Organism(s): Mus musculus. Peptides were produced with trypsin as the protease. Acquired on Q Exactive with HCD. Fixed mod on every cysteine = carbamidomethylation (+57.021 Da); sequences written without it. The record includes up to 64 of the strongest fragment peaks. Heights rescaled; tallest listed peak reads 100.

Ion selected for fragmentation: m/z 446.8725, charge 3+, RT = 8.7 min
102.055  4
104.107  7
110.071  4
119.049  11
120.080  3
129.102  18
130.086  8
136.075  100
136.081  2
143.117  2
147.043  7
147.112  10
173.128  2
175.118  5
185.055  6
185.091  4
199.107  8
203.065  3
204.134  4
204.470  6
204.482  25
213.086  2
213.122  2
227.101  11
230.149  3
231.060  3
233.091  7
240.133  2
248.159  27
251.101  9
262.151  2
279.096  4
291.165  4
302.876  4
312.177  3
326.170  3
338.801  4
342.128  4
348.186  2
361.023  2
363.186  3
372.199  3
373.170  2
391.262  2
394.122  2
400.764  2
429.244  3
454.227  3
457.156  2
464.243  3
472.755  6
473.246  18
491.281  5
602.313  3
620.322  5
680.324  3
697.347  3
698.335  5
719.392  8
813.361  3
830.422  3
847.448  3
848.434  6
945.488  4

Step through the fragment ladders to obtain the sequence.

With a charge of 3+, the precursor at m/z 446.8725 amounts to 1337.596 Da as a neutral molecule.

The y series goes from the C-terminus, and its starting value is water plus a proton (19.018):
y1 147.112: +128.094 = K
y2 248.159: +101.047 = T
y3 363.186: +115.027 = D
y4 491.281: +128.095 = K
y5 620.322: +129.041 = tentatively E
y6 719.392: +99.070 = V
y7 848.434: +129.042 = E
y8 945.488: +97.054 = P
End of the y ladder to MH+: 393.11 = unidentified residues

b series, reading in from the N-terminus, initial value a proton (1.007):
b2 279.096: +278.089 = tentatively D + Y, or M + M(+15.99), order unknown
b3 394.122: +115.026 = D

Combined: (278.089 Da)DPEV(129.041 Da)KDTK. These steps give only the mass of each gap.

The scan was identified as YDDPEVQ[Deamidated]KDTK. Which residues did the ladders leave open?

- YD: calculated 278.090, observed 278.089
- Q[Deamidated]: calculated 129.043, observed 129.041
Whole peptide: calculated 1337.599 Da, measured 1337.596.

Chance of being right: 99%
Peak labels: {"immonium Y": 136.075, "y2": 248.159, "y8^2+": 473.246, "y1-18": 129.102, "int. PE": 227.101, "y1": 147.112, "a2": 251.101, "int. PE-28": 199.107, "y1-17": 130.086, "y6": 719.392, "y7": 848.434, "y5": 620.322, "int. PEVQ[Deamidated]KD": 698.335, "y4": 491.281, "y8": 945.488, "immonium E": 102.055, "b2": 279.096, "int. DP-28": 185.091, "int. DPE": 342.128, "y8-18^2+": 464.243, "y5-18": 602.313, "y2-18": 230.149, "int. DD-28": 203.065, "y7-18": 830.422, "y3": 363.186, "int. DD": 231.060, "int. PEV": 326.170, "b3": 394.122, "int. DDPE": 457.156, "int. Q[Deamidated]KD": 373.170, "int. DP": 213.086}